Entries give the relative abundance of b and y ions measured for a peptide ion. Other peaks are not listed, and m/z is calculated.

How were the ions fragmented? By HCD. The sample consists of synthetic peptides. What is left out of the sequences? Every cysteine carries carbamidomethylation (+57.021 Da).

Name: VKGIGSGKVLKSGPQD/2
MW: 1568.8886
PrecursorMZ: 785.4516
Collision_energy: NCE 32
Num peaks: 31
228.171 29 b2
262.103 5 y2
285.192 12 b3
359.156 51 y3
398.276 15 b4
416.178 23 y4
455.298 4 b5
503.210 24 y5
542.330 16 b6
586.817 14 y12^2
599.351 11 b7
606.377 4 b13^2
631.305 42 y6
643.359 18 y13^2
671.870 100 y14^2
718.933 32 b15^2
727.446 22 b8
735.917 53 y15^2
744.389 37 y7
826.515 14 b9
843.457 24 y8
939.599 21 b10
971.552 5 y9
1028.573 23 y10
1067.693 18 b11
1115.605 14 y11
1154.726 9 b12
1172.627 63 y12
1211.747 11 b13
1285.711 7 y13
1342.733 34 y14

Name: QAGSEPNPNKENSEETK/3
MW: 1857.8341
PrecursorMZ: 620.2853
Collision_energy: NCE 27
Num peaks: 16
147.113 3 y1
200.103 5 b2
248.160 12 y2
482.733 3 y8^2
588.281 27 y10^2
593.278 3 y5
645.302 8 y11^2
693.828 100 y12^2
707.321 5 y6
758.350 8 y13^2
801.866 5 y14^2
830.376 37 y15^2
836.363 10 y7
865.895 10 y16^2
964.458 2 y8
1175.554 7 y10

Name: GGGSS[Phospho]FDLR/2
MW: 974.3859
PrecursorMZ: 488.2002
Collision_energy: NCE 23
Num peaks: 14
115.050 25 b2
172.072 51 b3
175.119 31 y1
259.104 26 b4
288.203 100 y2
402.668 20 y6^2
403.230 43 y3
431.179 97 y7^2
459.689 38 y8^2
550.298 39 y4
688.197 24 b7
717.297 53 y5
804.329 15 y6
861.350 18 y7

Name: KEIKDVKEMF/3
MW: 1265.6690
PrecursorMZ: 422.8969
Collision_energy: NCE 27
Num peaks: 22
166.086 100 y1
250.166 1 b4^2
258.145 4 b2
297.127 5 y2
307.679 5 b5^2
357.213 4 b6^2
371.229 8 b3
421.261 4 b7^2
448.731 5 y7^2
485.782 16 b8^2
499.324 3 b4
505.273 9 y8^2
551.302 34 b9^2
554.264 13 y4
569.794 10 y9^2
614.351 2 b5
653.333 7 y5
713.419 6 b6
768.360 7 y6
841.514 3 b7
896.455 3 y7
970.557 2 b8

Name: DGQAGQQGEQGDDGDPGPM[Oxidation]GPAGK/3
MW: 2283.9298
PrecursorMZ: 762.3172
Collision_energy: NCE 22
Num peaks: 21
204.134 2 y2
301.114 6 b3
337.171 3 y7^2
372.151 9 b4
414.208 100 y9^2
429.246 6 y5
557.231 8 b6
643.770 6 y14^2
673.334 3 y7
685.290 13 b7
707.799 7 y15^2
730.355 3 y8
800.831 10 y17^2
827.408 51 y9
864.860 3 y18^2
871.354 9 b9
957.400 3 y20^2
992.919 2 y21^2
999.413 10 b10
1286.532 3 y14
1458.536 28 b15